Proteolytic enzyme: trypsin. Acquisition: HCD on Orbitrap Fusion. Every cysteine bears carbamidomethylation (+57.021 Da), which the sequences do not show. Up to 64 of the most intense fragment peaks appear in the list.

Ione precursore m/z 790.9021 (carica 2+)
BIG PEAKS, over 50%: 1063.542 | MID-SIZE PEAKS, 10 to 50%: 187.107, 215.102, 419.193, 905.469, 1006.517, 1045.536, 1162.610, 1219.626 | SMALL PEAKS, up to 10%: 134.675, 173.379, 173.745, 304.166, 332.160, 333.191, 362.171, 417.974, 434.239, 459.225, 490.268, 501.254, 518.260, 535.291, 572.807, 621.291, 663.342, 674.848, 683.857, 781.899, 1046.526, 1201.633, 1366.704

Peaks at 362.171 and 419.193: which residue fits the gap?
gap=57.022; residue=glycine (G); residue mass=57.021

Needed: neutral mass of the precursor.
1579.790 Da, which is the difference m/z − 1.00728 multiplied by 2.

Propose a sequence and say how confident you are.
1. DVFGVGTIEQTTWK - 0.99

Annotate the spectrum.
333.19,y2
434.24,y3
535.29,y4
663.34,y5
905.47,y7
1006.52,y8
1063.54,y9
1162.61,y10
1219.63,y11
1366.70,y12
683.86,y12^2
215.10,b2
362.17,b3
419.19,b4
518.26,b5
1046.53,b10
1045.54,y9-H2O
572.81,y10-H2O^2
1201.63,y11-H2O
674.85,y12-H2O^2
187.11,a2
490.27,a5
781.90,prec-H2O^2
304.17,internal-VFG

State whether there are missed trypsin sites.
Count: 0.

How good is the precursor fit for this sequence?
The m/z should be 790.9014 in theory, so the error is +0.9 ppm.

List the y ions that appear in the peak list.
y2, y3, y4, y5, y7, y8, y9, y10, y11 and y12.